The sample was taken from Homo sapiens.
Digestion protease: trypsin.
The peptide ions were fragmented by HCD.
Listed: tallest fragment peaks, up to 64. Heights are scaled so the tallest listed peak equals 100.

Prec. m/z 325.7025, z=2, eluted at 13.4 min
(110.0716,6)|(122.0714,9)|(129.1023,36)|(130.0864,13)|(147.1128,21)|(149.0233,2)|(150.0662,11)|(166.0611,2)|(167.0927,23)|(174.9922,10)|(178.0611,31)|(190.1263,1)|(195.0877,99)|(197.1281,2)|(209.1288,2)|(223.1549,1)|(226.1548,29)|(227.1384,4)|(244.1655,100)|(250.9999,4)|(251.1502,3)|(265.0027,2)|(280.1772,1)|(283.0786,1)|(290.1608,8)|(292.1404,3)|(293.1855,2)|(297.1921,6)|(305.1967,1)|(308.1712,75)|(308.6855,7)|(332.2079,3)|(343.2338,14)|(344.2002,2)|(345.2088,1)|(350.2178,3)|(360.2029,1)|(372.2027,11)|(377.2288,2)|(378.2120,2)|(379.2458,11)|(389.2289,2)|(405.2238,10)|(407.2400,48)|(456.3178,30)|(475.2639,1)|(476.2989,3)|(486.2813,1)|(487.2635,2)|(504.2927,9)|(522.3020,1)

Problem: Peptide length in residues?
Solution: Length: 6 residues.

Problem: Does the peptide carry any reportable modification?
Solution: None to report.

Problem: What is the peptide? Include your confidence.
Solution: GHLVPK [99%]

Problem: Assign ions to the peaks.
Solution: 244.1655 -> y2, 195.0877 -> b2, 308.1712 -> b3, 407.2400 -> b4, 129.1023 -> y1-H2O, 456.3178 -> y4, 226.1548 -> y2-H2O, 167.0927 -> a2, 147.1128 -> y1, 343.2338 -> y3, 130.0864 -> y1-NH3, 379.2458 -> a4, 504.2927 -> b5, 290.1608 -> b3-H2O, 297.1921 -> y5(2+), 110.0716 -> imm(H), 227.1384 -> y2-NH3, 350.2178 -> internal HLV, 476.2989 -> a5, 251.1502 -> internal HL, 389.2289 -> b4-H2O, 197.1281 -> internal VP, 280.1772 -> a3, 486.2813 -> b5-H2O, 223.1549 -> internal HL-CO

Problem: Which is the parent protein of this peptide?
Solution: Epidermal growth factor receptor kinase substrate 8-like protein 2 (EPS8L2, Q9H6S3), residues 382 to 387; the same sequence is also encoded elsewhere (other genes: 1).

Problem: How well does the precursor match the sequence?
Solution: Using the theoretical m/z of 325.7028, one obtains an error of -1.1 ppm.

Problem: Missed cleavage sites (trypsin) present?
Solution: No, none.

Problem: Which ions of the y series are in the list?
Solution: y1, y2, y3, y4 and y5.